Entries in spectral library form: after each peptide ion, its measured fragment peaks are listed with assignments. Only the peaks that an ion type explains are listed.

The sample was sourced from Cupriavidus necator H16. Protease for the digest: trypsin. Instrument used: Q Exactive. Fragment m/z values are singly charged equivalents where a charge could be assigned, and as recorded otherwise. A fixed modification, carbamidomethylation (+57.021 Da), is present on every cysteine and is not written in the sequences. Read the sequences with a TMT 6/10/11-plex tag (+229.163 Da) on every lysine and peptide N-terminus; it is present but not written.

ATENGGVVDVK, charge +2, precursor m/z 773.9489
	1546.8931 → 100.00 precursor
	1246.6864 → 3.73 y10
	1171.6177 → 2.86 b10
	1072.5509 → 20.24 b9
	1016.5979 → 4.83 y8
	957.5243 → 5.79 b8
	902.5548 → 4.52 y7
	858.4556 → 8.23 b7
	845.5331 → 2.17 y6
	830.4592 → 3.84 a7
	764.9446 → 3.56 precursor-H2O^2+
	759.3873 → 6.43 b6
	702.3649 → 2.93 b5
	689.4423 → 5.10 y4
	645.3431 → 4.71 b4
	590.3743 → 7.34 y3
	531.3005 → 6.01 b3
	503.3069 → 2.16 a3
	475.3470 → 29.74 y2
	402.2576 → 5.74 b2
	376.2780 → 15.50 y1
	374.2639 → 2.14 a2
	301.2101 → 13.66 b1
	273.2142 → 7.20 a1
	230.1719 → 50.29 tag ion
P(correct): 99%

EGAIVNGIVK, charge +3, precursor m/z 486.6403
	870.4910 → 27.90 b7
	813.4689 → 7.70 b6
	759.4941 → 5.58 y5
	699.4244 → 22.22 b5
	671.4318 → 3.97 a5
	645.4514 → 9.77 y4
	600.3573 → 70.57 b4
	588.4293 → 5.96 y3
	572.3630 → 15.75 a4
	475.3460 → 100.00 y2
	459.2786 → 12.70 a3
	416.2361 → 8.48 b2
	376.2775 → 74.73 y1
	359.2145 → 5.91 b1
	230.1714 → 70.25 tag ion
	102.0560 → 3.99 Imm-E
P(correct): 99%